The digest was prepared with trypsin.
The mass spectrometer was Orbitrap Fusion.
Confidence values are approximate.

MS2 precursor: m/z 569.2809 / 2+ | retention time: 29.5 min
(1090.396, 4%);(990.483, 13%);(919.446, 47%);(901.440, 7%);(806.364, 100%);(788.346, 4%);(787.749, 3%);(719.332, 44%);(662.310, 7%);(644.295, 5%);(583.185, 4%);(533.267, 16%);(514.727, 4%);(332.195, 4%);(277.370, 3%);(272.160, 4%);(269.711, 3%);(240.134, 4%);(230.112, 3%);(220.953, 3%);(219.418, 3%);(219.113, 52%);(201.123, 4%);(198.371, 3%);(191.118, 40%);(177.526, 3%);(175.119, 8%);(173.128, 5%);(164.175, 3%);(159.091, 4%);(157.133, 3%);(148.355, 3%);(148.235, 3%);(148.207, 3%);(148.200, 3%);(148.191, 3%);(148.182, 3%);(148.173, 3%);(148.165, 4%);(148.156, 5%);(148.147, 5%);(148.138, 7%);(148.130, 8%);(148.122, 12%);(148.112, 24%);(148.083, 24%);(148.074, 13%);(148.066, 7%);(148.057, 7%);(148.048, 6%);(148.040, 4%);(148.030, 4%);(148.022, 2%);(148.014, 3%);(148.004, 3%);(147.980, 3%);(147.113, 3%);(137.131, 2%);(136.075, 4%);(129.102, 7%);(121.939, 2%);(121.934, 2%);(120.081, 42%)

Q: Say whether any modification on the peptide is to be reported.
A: No, there is none to report.

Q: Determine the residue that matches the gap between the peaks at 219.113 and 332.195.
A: Between the peaks lies a gap of 113.082, matching leucine or isoleucine (L/I), for which the residue mass is 113.084.

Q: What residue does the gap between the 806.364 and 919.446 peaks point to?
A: The gap comes to 113.082. The residue that fits is leucine or isoleucine (L/I), residue mass 113.084.

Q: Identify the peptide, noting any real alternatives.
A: FALSGETQER
Certainty: 0.99

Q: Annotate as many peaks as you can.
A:
* 120.081 = immonium F
* 173.128 = int. LS-CO
* 175.119 = y1+
* 191.118 = a2+
* 201.123 = int. LS
* 219.113 = b2+
* 230.112 = int. TQ
* 272.160 = int. ALS
* 332.195 = b3+
* 533.267 = y4+
* 644.295 = y5-H2O+
* 662.310 = y5+
* 719.332 = y6+
* 788.346 = y7-H2O+
* 806.364 = y7+
* 901.440 = y8-H2O+
* 919.446 = y8+
* 990.483 = y9+

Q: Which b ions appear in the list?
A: b2 and b3.

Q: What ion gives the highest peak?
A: The ion at m/z 806.364 is y7+, corresponding to the last 7 residues (SGETQER), charge 1+.

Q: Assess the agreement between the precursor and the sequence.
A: Calc. m/z 569.2804, error +0.9 ppm.